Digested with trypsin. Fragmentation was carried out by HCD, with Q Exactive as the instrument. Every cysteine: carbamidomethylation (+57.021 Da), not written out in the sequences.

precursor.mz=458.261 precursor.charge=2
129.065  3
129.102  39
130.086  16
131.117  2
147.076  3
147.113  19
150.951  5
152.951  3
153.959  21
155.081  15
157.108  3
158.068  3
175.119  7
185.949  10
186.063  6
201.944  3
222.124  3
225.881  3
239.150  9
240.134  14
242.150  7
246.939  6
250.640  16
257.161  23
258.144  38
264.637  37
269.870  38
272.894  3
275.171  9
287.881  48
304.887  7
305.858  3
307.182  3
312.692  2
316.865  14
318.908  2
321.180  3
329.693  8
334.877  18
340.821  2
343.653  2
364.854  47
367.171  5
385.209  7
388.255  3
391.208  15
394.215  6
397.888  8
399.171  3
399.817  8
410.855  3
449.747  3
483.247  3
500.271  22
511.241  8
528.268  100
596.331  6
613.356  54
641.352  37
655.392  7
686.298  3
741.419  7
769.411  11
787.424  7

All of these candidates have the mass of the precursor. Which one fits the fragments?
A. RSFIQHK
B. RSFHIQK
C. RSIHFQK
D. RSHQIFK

Which one? B, RSFHIQK.

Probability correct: 0.90
Ions assigned:
129.102	y1-H2O
130.086	y1-NH3
147.113	y1
257.161	y2-H2O
258.144	y2-NH3
264.637	b4^2
275.171	y2
321.180	b5^2
385.209	b6^2
388.255	y3
391.208	b3
449.747	prec-NH3^2
500.271	a4
511.241	b4-NH3
528.268	b4
613.356	a5
641.352	b5
741.419	a6
769.411	b6